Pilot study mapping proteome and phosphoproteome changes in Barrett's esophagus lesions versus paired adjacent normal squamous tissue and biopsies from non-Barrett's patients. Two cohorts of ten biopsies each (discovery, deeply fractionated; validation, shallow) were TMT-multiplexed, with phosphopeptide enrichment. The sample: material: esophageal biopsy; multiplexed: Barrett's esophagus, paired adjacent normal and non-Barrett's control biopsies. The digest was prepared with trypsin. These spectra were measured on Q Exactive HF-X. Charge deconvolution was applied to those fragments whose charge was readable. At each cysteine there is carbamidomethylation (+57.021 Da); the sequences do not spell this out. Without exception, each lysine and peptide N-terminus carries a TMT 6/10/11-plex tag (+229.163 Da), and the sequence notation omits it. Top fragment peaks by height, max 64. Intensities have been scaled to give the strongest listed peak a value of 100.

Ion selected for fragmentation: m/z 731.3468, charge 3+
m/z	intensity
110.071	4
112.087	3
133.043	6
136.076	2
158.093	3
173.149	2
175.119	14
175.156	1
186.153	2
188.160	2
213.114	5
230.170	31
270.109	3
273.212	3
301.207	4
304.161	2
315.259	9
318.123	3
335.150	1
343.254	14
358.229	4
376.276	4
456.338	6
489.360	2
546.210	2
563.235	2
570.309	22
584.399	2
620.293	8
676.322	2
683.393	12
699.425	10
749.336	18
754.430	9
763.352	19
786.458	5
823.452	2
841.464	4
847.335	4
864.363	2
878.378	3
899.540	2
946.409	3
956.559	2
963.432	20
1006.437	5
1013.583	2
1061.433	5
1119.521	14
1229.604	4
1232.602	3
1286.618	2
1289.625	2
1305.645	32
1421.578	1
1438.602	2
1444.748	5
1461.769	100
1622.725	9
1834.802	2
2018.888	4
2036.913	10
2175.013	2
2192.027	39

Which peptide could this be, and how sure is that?
AGPDLASCLDVDECRER - 99%

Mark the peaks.
imm(R-NH3)	112.087
imm(C(cam))	133.043
y1-NH3	158.093
y1	175.119
cleaved tag	230.170
int(GPD)	270.109
a1	273.212
b1	301.207
y2	304.161
b2	358.229
b4	570.309
y4	620.293
b5	683.393
y5	749.336
b6	754.430
b7-H2O	823.452
b7	841.464
y6-NH3	847.335
y6	864.363
y16²⁺	946.409
y7	963.432
y8-NH3	1061.433
b10	1229.604
y11-NH3	1421.578
y11	1438.602
y13	1622.725
y15	1834.802
prec	2192.027

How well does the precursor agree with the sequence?
Calc. m/z 731.3473, error -0.7 ppm.